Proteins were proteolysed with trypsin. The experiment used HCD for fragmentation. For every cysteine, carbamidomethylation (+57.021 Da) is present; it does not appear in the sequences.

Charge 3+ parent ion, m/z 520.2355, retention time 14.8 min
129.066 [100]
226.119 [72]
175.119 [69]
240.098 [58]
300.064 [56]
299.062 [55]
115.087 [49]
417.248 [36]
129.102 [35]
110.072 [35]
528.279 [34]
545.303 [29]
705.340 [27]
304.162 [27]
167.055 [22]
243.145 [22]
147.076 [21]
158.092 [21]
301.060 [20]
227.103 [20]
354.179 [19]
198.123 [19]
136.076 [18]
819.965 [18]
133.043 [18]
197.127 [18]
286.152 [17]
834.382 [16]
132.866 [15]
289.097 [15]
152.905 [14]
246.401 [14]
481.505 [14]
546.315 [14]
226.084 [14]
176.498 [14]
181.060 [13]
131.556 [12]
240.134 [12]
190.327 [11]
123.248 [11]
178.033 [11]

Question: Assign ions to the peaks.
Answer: {"y1 +R": 175.119, "y2 +E": 304.162, "y3 +L": 417.248, "y4 +Q": 545.303, "y5 +C": 705.340, "y6 +E": 834.382, "y1-NH3": 158.092, "y2-H2O": 286.152, "y4-NH3": 528.279, "b2-H2O": 240.098, "internal QPQ": 354.179, "immonium C(cam)": 133.043}

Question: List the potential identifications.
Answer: EQPQQNECQLER
Assignment confidence: secure, 99%

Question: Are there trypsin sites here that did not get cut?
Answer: None were missed.

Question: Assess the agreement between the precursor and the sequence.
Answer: Referenced to the computed m/z of 520.2353, the error is +0.3 ppm.

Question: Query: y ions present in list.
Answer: y1, y2, y3, y4, y5 and y6.

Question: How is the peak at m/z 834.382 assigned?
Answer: At m/z 834.382 the ion is y6, which denotes the last 6 residues (ECQLER), charge 1+.